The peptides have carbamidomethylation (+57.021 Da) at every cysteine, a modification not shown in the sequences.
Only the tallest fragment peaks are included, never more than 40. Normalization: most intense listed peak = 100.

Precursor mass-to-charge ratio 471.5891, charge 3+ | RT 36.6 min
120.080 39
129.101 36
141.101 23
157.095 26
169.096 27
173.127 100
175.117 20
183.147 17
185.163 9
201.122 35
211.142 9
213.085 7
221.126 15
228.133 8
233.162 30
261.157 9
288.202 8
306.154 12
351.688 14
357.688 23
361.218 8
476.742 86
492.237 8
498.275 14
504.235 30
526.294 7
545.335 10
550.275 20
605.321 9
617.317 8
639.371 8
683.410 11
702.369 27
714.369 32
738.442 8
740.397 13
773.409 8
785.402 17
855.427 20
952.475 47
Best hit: TVLFPDELHVSR
P(correct): 0.99
Other possibilities: nothing close
Mods: none | Formula: C64H101N17O19 | Monoisotopic mass: 1411.7460 Da | Precursor mass error: -0.3 ppm | Bond coverage: 8 of 11 | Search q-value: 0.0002 | Residues whose order the peaks leave open: T1-V2, E7-L8, V10-S11
Labelled peaks: 173.13: a2 | 476.74: y8^2+ | 952.48: y8 | 120.08: imm. F | 201.12: b2 | 233.16: int(LF-CO) | 550.28: y9^2+ | 175.12: y1 | 855.43: y7 | 498.28: y4 | 740.40: y6 | 261.16: int(LF) | 361.22: y3 | 213.09: int(PD)

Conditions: The digest was prepared with trypsin. Acquired on Orbitrap Exploris 480 with HCD.